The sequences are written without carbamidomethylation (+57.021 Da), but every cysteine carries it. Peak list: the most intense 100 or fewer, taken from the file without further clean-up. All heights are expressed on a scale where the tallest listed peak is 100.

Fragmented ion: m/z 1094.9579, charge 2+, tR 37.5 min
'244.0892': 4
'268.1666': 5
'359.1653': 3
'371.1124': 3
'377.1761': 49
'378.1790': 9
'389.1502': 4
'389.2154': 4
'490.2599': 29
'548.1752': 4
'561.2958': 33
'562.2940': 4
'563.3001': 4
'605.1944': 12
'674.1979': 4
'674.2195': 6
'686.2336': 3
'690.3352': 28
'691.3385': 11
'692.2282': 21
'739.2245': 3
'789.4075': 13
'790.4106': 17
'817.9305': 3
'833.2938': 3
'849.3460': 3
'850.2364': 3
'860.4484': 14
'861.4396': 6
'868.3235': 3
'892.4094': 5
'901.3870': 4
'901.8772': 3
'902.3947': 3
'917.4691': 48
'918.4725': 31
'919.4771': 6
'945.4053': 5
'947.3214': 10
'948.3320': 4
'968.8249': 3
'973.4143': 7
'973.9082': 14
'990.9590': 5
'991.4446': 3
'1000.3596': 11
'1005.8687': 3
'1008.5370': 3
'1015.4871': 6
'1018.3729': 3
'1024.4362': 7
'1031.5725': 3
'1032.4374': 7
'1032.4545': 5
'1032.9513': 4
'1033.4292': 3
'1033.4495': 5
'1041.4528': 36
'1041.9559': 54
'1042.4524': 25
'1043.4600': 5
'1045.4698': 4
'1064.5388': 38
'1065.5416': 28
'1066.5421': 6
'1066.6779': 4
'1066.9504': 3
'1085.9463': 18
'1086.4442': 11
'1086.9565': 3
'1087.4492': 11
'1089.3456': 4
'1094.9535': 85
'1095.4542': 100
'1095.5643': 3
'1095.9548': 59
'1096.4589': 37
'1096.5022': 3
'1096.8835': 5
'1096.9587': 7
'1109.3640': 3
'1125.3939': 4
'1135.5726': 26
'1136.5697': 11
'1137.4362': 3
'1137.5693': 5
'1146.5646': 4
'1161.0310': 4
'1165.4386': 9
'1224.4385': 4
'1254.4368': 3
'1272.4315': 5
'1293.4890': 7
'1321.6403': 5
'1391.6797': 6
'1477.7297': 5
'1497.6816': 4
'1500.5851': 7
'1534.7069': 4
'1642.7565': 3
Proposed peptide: DQGSCGSCW[Oxidation]AFGAVEAISDR [fairly confident, 90%]
PTMs: oxidation on W9 | Monoisotopic mass: 2187.8950 Da | Mass error: +2.9 ppm | Share of listed intensity explained: 67% | Bond coverage: 14 of 19 | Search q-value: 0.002 | Species: Mus musculus | Measured neutral mass: 2187.901 Da | Residues whose order the peaks leave open: D1-Q2, G3-S4, C8-W9, S18-R20
Matched peaks: [(244.0892, "b2"), (359.1653, "y3-H2O"), (371.1124, "b4-NH3"), (377.1761, "y3"), (378.1790, "y3 iso1"), (490.2599, "y4"), (548.1752, "b5"), (561.2958, "y5"), (562.2940, "y5 iso1"), (605.1944, "b6"), (674.2195, "b7-H2O"), (690.3352, "y6"), (691.3385, "y6 iso1"), (692.2282, "b7"), (789.4075, "y7"), (860.4484, "y8"), (901.3870, "y16++"), (917.4691, "y9"), (918.4725, "y9 iso1"), (919.4771, "y9 iso2"), (973.4143, "y18++"), (973.9082, "y18++ iso1"), (1064.5388, "y10"), (1065.5416, "y10 iso1"), (1066.5421, "y10 iso2"), (1085.9463, "prec-H2O++"), (1086.4442, "prec-H2O++ iso1"), (1094.9535, "prec++"), (1095.4542, "prec++ iso1"), (1095.9548, "prec++ iso2"), (1096.4589, "prec++ iso3"), (1135.5726, "y11"), (1136.5697, "y11 iso1"), (1137.5693, "y11 iso2"), (1254.4368, "b11-H2O"), (1272.4315, "b11"), (1497.6816, "y13")]

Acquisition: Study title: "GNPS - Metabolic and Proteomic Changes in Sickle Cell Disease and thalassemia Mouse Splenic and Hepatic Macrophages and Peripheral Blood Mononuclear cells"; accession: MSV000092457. Sample from Mus musculus. Sample details: material: spleen macrophages; health: beta-thalassemia; genotype: Hbbth3/+ (heterozygous beta1/beta2 globin deletion). Peptides were produced with trypsin as the protease. Mass spectrometer used: timsTOF Pro 2.